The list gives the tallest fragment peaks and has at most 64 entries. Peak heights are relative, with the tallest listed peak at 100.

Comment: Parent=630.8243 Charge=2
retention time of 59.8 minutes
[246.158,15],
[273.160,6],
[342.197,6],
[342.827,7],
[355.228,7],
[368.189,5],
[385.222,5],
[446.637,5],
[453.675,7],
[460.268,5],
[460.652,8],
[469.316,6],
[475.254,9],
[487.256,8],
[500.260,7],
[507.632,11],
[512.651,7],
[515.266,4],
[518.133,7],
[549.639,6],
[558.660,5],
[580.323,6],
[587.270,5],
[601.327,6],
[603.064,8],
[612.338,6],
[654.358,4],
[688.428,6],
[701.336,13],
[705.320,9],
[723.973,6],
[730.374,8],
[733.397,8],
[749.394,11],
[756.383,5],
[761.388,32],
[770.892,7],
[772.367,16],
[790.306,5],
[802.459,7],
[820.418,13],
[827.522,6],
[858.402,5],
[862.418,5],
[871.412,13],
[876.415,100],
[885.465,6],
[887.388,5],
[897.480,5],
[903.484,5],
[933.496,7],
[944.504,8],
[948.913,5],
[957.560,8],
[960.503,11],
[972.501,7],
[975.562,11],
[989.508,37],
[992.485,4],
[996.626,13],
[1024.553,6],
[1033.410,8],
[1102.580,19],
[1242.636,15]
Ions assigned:
246.158 → y2
761.388 → y6
876.415 → y7
989.508 → y8
1102.580 → y9
730.374 → b7
858.402 → y7-H2O
Call: GTLIDETWVAR
Match probability: 0.99
Calculated mass: 1259.6510 Da
Error: -13.4 ppm
Intensity explained: 34%
Bond coverage: 6 of 10
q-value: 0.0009

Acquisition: Cleavage enzyme: trypsin. Instrument = timsTOF Pro.